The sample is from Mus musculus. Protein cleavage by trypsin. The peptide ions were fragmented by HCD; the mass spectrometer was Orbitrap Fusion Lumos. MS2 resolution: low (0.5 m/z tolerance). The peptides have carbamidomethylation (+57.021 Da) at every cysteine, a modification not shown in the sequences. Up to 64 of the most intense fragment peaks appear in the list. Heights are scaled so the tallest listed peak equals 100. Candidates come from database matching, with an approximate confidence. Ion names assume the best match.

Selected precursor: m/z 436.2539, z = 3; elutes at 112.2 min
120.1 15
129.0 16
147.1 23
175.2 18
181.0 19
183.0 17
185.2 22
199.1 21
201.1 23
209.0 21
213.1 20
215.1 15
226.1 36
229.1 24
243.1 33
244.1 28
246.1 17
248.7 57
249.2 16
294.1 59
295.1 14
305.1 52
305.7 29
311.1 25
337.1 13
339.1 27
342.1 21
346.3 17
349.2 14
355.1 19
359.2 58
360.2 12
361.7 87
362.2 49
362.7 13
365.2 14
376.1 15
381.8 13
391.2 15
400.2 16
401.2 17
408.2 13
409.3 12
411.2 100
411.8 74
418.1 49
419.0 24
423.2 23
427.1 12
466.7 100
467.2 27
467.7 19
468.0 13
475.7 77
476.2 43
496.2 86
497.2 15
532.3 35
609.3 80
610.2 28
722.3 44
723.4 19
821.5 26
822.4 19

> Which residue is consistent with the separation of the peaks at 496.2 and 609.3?
The distance between the peaks is 113.1, which fits the residue mass of leucine or isoleucine (L/I), 113.1.

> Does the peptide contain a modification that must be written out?
Negative.

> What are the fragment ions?
y1 +R (175.2), y2 +A (246.1), y3 +L (359.2), y4 +H (496.2), y4^2 (248.7), y5 +L (609.3), y5^2 (305.1), y6 +L (722.3), y6^2 (361.7), y7 +V (821.5), y7^2 (411.2), y8^2 +E (475.7), y9^2 +L (532.3), b2-H2O (226.1), b3-H2O (339.1), y3+i (360.2), y4+i (497.2), y5+i (610.2), y6+i (723.4)

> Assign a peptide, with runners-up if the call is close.
ENLEVLLHLAR - confident